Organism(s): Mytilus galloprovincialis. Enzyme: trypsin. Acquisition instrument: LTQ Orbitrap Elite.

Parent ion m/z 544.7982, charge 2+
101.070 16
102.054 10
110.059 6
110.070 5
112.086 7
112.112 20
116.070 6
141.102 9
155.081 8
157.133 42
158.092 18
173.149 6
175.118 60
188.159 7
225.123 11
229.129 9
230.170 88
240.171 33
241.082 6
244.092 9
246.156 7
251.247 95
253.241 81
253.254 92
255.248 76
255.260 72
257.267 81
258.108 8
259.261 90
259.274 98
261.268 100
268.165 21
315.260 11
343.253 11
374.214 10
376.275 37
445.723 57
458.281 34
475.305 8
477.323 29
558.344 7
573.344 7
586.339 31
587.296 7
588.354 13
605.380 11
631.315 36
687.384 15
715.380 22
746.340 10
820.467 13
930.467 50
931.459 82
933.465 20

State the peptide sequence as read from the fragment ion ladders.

Precursor neutral mass is 1087.582 Da (m/z 544.7982, charge state 2+).

We read the y series from the C-terminus, starting from water plus a proton (19.018):
y1 175.118: +156.100 = R
y2 246.156: +71.038 = A
y3 374.214: +128.058 = Q
y5 631.315: +257.101 = possibly A + W, or C(+57.02) + P, or E + Q (order not shown)
y6 746.340: +115.025 = possibly D
From the final y ion to the whole peptide (MH+): 342.25 = L/I with the terminal +229.16

b ladder, read from the N-terminal end, beginning with a proton (1.007):
b1 343.253: +342.246 = L/I with the terminal +229.16
b2 458.281: +115.028 = possibly D
b3 586.339: +128.058 = Q
b4 715.380: +129.041 = E
Going from the last b ion to the whole peptide (MH+ minus water): 355.20 = a gap, left open

Reading, N- to C-terminus: [TMT6plex]-L<115.028>QEQAR (unresolved stretches are given as masses). Read L as L or I.

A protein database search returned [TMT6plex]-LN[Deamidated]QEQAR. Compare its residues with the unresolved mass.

Gap 115.028 -> N[Deamidated] (115.027)
Its calculated mass is 1087.582 Da, and the precursor gives 1087.582.

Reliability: very strong
Ions assigned: 101.07 = imm(Q); 102.05 = imm(E); 112.09 = imm(R-NH3); 158.09 = y1-NH3; 175.12 = y1; 229.13 = y2-NH3; 230.17 = intact tag; 246.16 = y2; 315.26 = a1; 343.25 = b1; 374.21 = y3; 458.28 = b2; 558.34 = a3; 586.34 = b3; 631.32 = y5; 687.38 = a4; 715.38 = b4; 746.34 = y6